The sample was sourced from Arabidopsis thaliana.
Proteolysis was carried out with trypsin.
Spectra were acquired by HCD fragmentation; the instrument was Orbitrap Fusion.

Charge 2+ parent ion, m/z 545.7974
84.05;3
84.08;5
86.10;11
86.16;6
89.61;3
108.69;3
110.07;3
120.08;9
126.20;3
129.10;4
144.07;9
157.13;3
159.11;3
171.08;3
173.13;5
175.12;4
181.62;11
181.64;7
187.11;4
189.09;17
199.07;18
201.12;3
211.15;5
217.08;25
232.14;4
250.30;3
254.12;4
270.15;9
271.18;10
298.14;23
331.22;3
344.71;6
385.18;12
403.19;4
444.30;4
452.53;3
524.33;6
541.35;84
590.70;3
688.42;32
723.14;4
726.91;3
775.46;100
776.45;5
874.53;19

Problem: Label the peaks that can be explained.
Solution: 175.12: y1 +R | 232.14: y2 +G | 331.22: y3 +V | 444.30: y4 +L | 541.35: y5 +P | 271.18: y5++ | 688.42: y6 +F | 344.71: y6++ | 775.46: y7 +S | 874.53: y8 +V | 217.08: b2 +DT | 403.19: b4 +VS | 524.33: y5-NH3 | 199.07: b2-H2O | 298.14: b3-H2O | 385.18: b4-H2O | 189.09: a2 | 159.11: VS-CO internal | 187.11: VS internal | 211.15: PL internal | 86.10: immonium L/I | 120.08: immonium F

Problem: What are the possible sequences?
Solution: DTVSFPLVGR
Certainty: 0.99

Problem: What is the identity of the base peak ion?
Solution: The peak at m/z 775.46 is assigned to y7, which represents the last 7 residues (SFPLVGR), charge 1+.